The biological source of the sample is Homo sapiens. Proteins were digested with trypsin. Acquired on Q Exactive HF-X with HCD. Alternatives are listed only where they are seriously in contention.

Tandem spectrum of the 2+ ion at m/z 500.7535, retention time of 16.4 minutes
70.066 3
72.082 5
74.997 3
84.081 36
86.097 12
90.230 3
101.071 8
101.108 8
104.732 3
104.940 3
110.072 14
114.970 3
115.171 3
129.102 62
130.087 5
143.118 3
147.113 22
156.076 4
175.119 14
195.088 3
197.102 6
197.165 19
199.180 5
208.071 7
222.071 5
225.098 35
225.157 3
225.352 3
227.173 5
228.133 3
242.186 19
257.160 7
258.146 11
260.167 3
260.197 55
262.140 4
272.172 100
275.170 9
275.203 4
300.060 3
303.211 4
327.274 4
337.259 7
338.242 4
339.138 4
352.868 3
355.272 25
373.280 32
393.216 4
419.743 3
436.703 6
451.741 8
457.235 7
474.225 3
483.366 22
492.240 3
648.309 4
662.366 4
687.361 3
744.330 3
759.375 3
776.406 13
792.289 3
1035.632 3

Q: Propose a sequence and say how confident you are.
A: SHNLMDRK, 0.98

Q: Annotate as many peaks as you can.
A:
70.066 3 ?
72.082 5 ?
74.997 3 ?
84.081 36 imm. K-NH3
86.097 12 imm. L/I
90.230 3 ?
101.071 8 ?
101.108 8 imm. K
104.732 3 ?
104.940 3 ?
110.072 14 imm. H
114.970 3 ?
115.171 3 ?
129.102 62 y1-H2O
130.087 5 y1-NH3
143.118 3 ?
147.113 22 y1
156.076 4 ?
175.119 14 ?
195.088 3 ?
197.102 6 a2
197.165 19 ?
199.180 5 ?
208.071 7 ?
222.071 5 ?
225.098 35 b2
225.157 3 ?
225.352 3 ?
227.173 5 ?
228.133 3 ?
242.186 19 ?
257.160 7 ?
258.146 11 ?
260.167 3 ?
260.197 55 ?
262.140 4 ?
272.172 100 ?
275.170 9 ?
275.203 4 ?
300.060 3 ?
303.211 4 y2
327.274 4 ?
337.259 7 ?
338.242 4 ?
339.138 4 b3
352.868 3 ?
355.272 25 ?
373.280 32 ?
393.216 4 ?
419.743 3 ?
436.703 6 ?
451.741 8 ?
457.235 7 y7²⁺
474.225 3 ?
483.366 22 ?
492.240 3 parent-NH3²⁺
648.309 4 ?
662.366 4 y5
687.361 3 ?
744.330 3 ?
759.375 3 y6-NH3
776.406 13 y6
792.289 3 ?
1035.632 3 ?

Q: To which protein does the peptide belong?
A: Zinc finger CCCH-type antiviral protein 1 (ZC3HAV1, Q7Z2W4), residues 190 to 197.

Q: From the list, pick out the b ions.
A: b2 and b3.

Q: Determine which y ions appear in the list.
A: y1, y2, y5, y6 and y7.